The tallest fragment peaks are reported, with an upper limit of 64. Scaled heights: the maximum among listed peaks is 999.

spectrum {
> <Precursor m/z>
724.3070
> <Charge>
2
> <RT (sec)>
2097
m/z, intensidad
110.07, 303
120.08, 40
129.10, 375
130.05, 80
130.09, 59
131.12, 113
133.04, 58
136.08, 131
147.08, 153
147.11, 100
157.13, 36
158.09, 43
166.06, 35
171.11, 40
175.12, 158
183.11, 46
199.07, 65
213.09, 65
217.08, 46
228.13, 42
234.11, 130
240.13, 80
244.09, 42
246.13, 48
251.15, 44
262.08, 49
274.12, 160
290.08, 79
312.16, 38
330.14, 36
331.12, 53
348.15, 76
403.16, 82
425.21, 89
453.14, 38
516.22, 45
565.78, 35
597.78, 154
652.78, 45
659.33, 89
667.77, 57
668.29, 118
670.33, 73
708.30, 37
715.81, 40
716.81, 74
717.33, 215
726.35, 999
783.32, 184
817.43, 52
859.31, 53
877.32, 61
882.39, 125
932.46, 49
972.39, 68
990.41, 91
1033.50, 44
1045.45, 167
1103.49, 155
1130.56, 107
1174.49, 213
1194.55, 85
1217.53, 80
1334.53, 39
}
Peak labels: imm(C(cam)) = 133.04; imm(Y) = 136.08; y1-NH3 = 158.09; y1 = 175.12; a2 = 246.13; b2 = 274.12; QDS internal = 331.12; b3 = 403.16; y3 = 425.21; C(cam)EY internal = 453.14; y5 = 668.29; y6 = 783.32; y7 = 882.39; y8 = 1045.45; y9 = 1174.49; y10 = 1334.53
Sequence: IC(cam)EYVDQDSYR
Posterior probability: 99%
Theoretical neutral mass: 1446.6085 Da; Mass error: -6.3 ppm; Explained intensity: 26%; Cleavages seen: 8 of 10; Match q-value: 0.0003; Stretches of unproven order: Q7-D8, S9-Y10

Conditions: Biological source: Homo sapiens. The sample: strain: Expi293F; material: purified recombinant PBAF complex bound to acetylated nucleosome; treatment: DSS cross-linking with ADP-BeF3. Digestion enzyme: trypsin. Mass spectrometer: Q Exactive. Fragmentation method: HCD.